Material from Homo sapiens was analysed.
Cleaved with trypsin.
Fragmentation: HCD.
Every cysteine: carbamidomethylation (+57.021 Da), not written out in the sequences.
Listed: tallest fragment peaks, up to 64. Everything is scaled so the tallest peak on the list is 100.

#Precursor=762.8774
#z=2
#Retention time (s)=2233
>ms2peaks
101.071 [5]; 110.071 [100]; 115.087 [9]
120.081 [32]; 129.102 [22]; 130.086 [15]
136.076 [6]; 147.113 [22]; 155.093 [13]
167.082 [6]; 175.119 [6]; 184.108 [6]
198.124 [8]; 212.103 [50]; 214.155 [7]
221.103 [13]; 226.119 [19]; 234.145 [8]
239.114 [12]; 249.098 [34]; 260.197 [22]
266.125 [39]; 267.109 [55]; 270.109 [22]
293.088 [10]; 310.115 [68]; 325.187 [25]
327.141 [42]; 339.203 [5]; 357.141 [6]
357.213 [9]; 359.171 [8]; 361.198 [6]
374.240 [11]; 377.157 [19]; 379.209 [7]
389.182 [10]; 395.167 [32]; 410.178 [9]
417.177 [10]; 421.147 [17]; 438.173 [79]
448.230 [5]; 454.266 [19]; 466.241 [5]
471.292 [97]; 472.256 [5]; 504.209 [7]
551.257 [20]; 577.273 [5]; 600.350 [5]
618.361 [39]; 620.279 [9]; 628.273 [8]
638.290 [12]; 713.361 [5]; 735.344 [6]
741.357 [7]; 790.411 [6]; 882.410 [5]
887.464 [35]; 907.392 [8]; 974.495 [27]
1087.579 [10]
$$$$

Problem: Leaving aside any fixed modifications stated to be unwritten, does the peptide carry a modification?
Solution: Yes, carbamylation on the N-terminus.

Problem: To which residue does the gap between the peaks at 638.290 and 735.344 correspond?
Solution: The two peaks differ by 97.054; this matches proline (P), residue mass 97.053.

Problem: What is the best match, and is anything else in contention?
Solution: (carb)-EHQISPGDFPNLK (99%)

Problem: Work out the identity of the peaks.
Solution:
mz,ion
101.071,imm Q
110.071,imm H
120.081,imm F
129.102,y1-H2O
130.086,y1-NH3
147.113,y1
184.108,PN-CO internal
212.103,PN internal
260.197,y2
266.125,HQ internal
270.109,PGD internal
310.115,b2
325.187,PNL internal
357.141,SPGD internal
357.213,y3-NH3
359.171,b6-H2O++
374.240,y3
379.209,HQI internal
410.178,a3
417.177,PGDF internal
421.147,b3-NH3
438.173,b3
454.266,y4-NH3
466.241,HQIS internal
471.292,y4
472.256,FPNL internal
551.257,b4
618.361,y5
620.279,b5-H2O
628.273,PGDFPN internal
638.290,b5
735.344,b6
790.411,y7
887.464,y8
907.392,b8
974.495,y9
1087.579,y10

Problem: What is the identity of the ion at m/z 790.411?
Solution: m/z 790.411, ion y7, the last 7 residues (GDFPNLK), charge 1+.

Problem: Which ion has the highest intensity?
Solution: The peak at m/z 110.071 is assigned to imm H, which represents the immonium ion of histidine.

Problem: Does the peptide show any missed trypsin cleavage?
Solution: None.

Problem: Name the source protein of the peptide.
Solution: EH domain-containing protein 3 (EHD3, Q9NZN3), residues 345 to 357.